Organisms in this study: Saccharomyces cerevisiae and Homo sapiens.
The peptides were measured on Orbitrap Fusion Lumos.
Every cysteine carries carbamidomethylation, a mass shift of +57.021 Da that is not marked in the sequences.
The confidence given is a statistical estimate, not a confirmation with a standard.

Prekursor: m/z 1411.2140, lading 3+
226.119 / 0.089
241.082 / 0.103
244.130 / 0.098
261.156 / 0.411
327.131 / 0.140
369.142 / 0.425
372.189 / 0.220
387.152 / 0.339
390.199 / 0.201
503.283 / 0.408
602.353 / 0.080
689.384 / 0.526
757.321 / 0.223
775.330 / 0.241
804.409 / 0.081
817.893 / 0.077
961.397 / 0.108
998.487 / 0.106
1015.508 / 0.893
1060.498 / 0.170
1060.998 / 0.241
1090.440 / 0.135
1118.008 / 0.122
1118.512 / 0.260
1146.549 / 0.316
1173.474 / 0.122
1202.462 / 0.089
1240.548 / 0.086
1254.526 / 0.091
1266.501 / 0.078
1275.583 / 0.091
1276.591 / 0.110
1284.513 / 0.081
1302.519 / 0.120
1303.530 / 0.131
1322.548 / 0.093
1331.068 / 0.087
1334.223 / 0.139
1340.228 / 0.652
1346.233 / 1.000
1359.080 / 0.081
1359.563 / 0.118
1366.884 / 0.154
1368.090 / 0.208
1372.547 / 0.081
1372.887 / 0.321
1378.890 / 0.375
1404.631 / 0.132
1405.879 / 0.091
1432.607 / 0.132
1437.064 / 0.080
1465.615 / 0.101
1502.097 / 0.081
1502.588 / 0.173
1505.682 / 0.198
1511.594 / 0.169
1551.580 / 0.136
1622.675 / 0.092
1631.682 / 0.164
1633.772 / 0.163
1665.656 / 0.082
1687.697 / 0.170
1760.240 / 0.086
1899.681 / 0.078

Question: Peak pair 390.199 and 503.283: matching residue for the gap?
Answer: gap=113.084; residue=leucine or isoleucine (L/I); residue mass=113.084

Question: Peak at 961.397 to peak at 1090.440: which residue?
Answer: The spacing comes out at 129.043. That corresponds to glutamate (E), residue mass 129.043.

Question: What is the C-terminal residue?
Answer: Lysine (K)

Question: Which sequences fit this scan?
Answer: EEQMKEGEET(ph)EGS(ph)EEDDKENDKTEEMPNDSVLENK - very high

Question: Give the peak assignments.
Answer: y2 at 261.156, y3 at 390.199, y4 at 503.283, y5 at 602.353, y6 at 689.384, y7 at 804.409, y9 at 1015.508, y10 at 1146.549, y11 at 1275.583, y12 at 1404.631, y13 at 1505.682, y14 at 1633.772, y18 2+ at 1060.498, y19 2+ at 1118.008, b3 at 387.152, b6 at 775.330, b8 at 961.397, b9 at 1090.440, y2-NH3 at 244.130, y3-H2O at 372.189, y9-NH3 at 998.487, b2-H2O at 241.082, b3-H2O at 369.142, b6-H2O at 757.321, b10-H3PO4 at 1173.474, b11-H3PO4 at 1302.519, int PND at 327.131, y18 2+ M+1 at 1060.998, y19 2+ M+1 at 1118.512, y11 M+1 at 1276.591, b11-H3PO4 M+1 at 1303.530